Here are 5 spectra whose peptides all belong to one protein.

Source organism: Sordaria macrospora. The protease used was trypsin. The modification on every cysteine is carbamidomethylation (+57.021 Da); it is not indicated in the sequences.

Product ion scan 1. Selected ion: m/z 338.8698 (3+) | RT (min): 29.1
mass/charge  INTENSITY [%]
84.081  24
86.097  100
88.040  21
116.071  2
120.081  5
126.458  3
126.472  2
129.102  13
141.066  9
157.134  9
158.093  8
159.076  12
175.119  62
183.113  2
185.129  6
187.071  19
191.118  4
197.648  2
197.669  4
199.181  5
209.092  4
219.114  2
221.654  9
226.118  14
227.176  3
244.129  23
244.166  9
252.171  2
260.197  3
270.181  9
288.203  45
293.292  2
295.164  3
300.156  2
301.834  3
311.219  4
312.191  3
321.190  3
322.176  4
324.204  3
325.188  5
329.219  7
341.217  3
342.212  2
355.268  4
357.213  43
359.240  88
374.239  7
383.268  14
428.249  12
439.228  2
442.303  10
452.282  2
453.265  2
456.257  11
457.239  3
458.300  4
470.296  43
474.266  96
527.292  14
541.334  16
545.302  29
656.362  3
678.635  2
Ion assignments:
y(1) +R: 175.12
y(2) +I: 288.20
y(3) +A: 359.24
y(4) +D: 474.27
y(5) +A: 545.30
b(2) +DK: 244.13
b(3) +L: 357.21
b(4) +I: 470.30
b(5) +A: 541.33
b(6) +D: 656.36
y(1)-NH3: 158.09
y(3)-NH3: 342.21
y(4)-H2O: 456.26
y(4)-NH3: 457.24
y(5)-H2O: 527.29
b(2)-H2O: 226.12
b(4)-H2O: 452.28
b(4)-NH3: 453.27
a(1): 88.04
a(3): 329.22
a(4): 442.30
int. IA-CO: 157.13
int. AD-CO: 159.08
int. IA: 185.13
int. AD: 187.07
int. LI-CO: 199.18
int. LI: 227.18
int. IAD: 300.16
int. KLI: 355.27
imm K-NH3: 84.08
imm L/I: 86.10
Top candidate: DKLIADAIR
Match confidence: 99%
Close rivals: none close

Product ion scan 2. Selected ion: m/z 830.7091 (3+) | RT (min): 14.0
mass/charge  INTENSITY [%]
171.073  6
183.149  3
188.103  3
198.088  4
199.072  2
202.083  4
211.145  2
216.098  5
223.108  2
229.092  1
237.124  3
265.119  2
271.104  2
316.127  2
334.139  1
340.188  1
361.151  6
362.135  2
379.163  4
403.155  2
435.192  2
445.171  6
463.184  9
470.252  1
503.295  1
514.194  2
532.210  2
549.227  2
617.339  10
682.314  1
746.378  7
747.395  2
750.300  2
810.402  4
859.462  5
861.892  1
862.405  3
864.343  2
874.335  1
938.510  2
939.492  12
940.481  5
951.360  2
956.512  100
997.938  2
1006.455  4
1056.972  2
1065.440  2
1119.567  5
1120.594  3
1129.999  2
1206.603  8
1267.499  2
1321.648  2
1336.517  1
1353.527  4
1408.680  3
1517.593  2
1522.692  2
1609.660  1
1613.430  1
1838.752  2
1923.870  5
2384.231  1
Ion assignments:
y(4): 503.30
y(5) +N: 617.34
y(6) +E: 746.38
y(7) +L: 859.46
y(8) +P: 956.51
y(9) +Y: 1119.57
y(10) +S: 1206.60
y(15)++: 861.89
y(17) +SN: 1923.87
b(2) +QS: 216.10
b(3) +Y: 379.16
y(8)-H2O: 938.51
y(8)-NH3: 939.49
y(8)-NH3++: 470.25
b(2)-H2O: 198.09
b(2)-NH3: 199.07
b(3)-H2O: 361.15
b(3)-NH3: 362.14
b(4)-NH3: 463.18
b(5)-H2O: 549.23
b(7)-H2O: 750.30
b(8)-H2O: 864.34
b(10)-H2O: 1065.44
b(12)-NH3: 1267.50
b(13)-H2O: 1353.53
b(14)-NH3: 1517.59
a(2): 188.10
int. PL-CO: 183.15
int. SN: 202.08
int. PL: 211.15
int. NN: 229.09
int. YT-CO: 237.12
int. YT: 265.12
int. SNN: 316.13
int. PLE: 340.19
int. SSNN: 403.16
int. PLENNN: 682.31
Top candidate: QSYTSSNNSNSNSYPLENNNKK
Match confidence: 99%
Close rivals: none close

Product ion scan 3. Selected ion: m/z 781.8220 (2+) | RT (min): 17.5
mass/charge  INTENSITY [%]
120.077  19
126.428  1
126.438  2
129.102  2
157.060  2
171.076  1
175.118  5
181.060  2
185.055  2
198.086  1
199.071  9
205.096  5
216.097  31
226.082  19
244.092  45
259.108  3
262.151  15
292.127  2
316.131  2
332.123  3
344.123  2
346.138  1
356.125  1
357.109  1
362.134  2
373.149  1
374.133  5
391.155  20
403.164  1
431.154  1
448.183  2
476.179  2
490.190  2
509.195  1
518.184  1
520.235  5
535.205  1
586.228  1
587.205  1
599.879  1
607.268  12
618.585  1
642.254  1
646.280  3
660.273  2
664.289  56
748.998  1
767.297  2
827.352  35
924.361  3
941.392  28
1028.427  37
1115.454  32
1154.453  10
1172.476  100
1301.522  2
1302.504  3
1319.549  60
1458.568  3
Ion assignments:
y(1) +R: 175.12
y(2) +S: 262.15
y(4) +EE: 520.24
y(5) +S: 607.27
y(6) +G: 664.29
y(7) +Y: 827.35
y(8) +N: 941.39
y(9) +S: 1028.43
y(10) +S: 1115.45
y(11) +G: 1172.48
y(12) +F: 1319.55
y(12)++: 660.27
b(2) +NE: 244.09
b(3) +F: 391.16
b(4) +G: 448.18
y(6)-H2O: 646.28
y(8)-NH3: 924.36
y(12)-H2O: 1301.52
y(12)-NH3: 1302.50
b(2)-H2O: 226.08
b(3)-H2O: 373.15
b(3)-NH3: 374.13
b(4)-NH3: 431.15
b(5)-NH3: 518.18
a(2): 216.10
int. FG: 205.10
int. FGS: 292.13
Top candidate: NEFGSSNYGSEESR
Match confidence: 99%
Close rivals: none close

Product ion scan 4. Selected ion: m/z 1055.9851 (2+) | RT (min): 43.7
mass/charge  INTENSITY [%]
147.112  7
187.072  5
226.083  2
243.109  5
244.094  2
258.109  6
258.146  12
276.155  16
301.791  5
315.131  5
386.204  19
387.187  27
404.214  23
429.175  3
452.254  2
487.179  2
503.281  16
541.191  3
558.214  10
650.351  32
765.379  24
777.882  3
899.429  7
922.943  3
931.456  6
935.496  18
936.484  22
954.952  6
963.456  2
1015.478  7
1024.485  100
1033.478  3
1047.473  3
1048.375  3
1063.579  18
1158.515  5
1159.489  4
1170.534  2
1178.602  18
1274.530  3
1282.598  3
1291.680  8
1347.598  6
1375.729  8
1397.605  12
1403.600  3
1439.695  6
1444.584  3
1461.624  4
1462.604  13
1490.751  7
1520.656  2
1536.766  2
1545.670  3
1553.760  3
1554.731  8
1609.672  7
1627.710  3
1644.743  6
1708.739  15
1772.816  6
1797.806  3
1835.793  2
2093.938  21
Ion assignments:
y(1) +K: 147.11
y(2) +E: 276.16
y(3) +Q: 404.21
y(4) +V: 503.28
y(5) +F: 650.35
y(6) +D: 765.38
y(8) +GI: 935.50
y(9) +K: 1063.58
y(10) +D: 1178.60
y(11) +L: 1291.68
y(13) +DM[+15.9949]: 1553.76
b(2) +GE: 187.07
b(3) +Q: 315.13
b(4) +N: 429.18
b(5) +E: 558.21
b(9): 1048.38
b(13): 1461.62
b(16) +FVQ: 1835.79
y(2)-H2O: 258.15
y(3)-H2O: 386.20
y(3)-NH3: 387.19
b(5)-NH3: 541.19
b(12)-CH4SO: 1282.60
b(13)-NH3: 1444.58
prec-NH3++: 1047.47
int. NE-H2O: 226.08
int. QN: 243.11
int. NE: 244.09
int. EQ: 258.11
int. QNED: 487.18
Top candidate: GEQNEDM[+15.9949]LDKGIDFVQEK
Match confidence: 99%
Close rivals: none close

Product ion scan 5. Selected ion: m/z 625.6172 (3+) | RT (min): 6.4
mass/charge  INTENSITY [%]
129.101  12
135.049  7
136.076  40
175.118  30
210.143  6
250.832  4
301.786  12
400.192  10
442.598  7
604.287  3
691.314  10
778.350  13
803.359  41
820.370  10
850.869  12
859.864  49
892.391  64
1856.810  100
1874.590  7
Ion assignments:
y(1) +R: 175.12
y(15)++: 859.86
b(3) +RNE: 400.19
b(5) +FG: 604.29
b(6) +S: 691.31
b(7) +S: 778.35
b(8) +N: 892.39
b(15)++: 850.87
y(7)-NH3: 803.36
imm Y: 136.08
Top candidate: RNEFGSSNYGSEESRR
Match confidence: 90%
Close rivals: none close

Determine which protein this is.
Uncharacterized protein (SMACR_00823, A0A8S9A2A6).

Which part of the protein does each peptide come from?
RNEFGSSNYGSEESRR (31-46), NEFGSSNYGSEESR (32-45), QSYTSSNNSNSNSYPLENNNKK (195-216), GEQNEDMLDKGIDFVQEK (293-310), DKLIADAIR (328-336).

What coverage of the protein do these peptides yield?
The peptides cover 65 of the 391 residues, i.e. 17%.